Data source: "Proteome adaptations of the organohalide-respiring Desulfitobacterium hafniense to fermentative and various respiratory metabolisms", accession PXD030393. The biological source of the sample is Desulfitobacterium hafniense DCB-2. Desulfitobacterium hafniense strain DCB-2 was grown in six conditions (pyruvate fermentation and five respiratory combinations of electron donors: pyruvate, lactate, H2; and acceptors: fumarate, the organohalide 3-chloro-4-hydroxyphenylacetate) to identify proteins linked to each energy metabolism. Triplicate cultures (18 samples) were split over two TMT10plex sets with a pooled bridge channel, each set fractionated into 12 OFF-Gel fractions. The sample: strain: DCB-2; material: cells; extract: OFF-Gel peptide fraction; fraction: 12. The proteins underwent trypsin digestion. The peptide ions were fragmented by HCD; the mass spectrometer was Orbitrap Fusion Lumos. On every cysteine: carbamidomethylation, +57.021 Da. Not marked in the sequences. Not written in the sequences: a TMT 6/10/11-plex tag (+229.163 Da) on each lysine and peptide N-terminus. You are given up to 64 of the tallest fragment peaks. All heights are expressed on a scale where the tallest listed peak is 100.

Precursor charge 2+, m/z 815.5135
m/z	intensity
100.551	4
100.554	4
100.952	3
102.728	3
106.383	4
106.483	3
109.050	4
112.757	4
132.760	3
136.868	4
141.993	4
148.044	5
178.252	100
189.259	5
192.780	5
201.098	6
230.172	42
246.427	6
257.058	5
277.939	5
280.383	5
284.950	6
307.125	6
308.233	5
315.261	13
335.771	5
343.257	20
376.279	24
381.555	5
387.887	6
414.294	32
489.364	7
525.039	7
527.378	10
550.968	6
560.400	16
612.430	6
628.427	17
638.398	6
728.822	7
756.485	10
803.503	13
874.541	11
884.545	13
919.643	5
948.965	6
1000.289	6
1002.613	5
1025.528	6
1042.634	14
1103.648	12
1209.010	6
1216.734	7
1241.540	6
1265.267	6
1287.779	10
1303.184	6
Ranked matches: {"LAITQAGWAIK": "confident"}
PTMs: only the fixed ones
Chemical formula: C71[13C]8H130N16[15N]2O18
Precursor error: +6.4 ppm
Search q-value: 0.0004
Precursor neutral mass: 1629.012 Da
Order not fixed by the main ion series: none
Explained peaks: tag ion (230.172); a1+ (315.261); b1+ (343.257); y1+ (376.279); b2+ (414.294); y2+ (489.364); b3+ (527.378); y3+ (560.400); b4+ (628.427); b5+ (756.485); y5+ (803.503); y6+ (874.541); b7+ (884.545); y8+ (1103.648); y9+ (1216.734); y10+ (1287.779)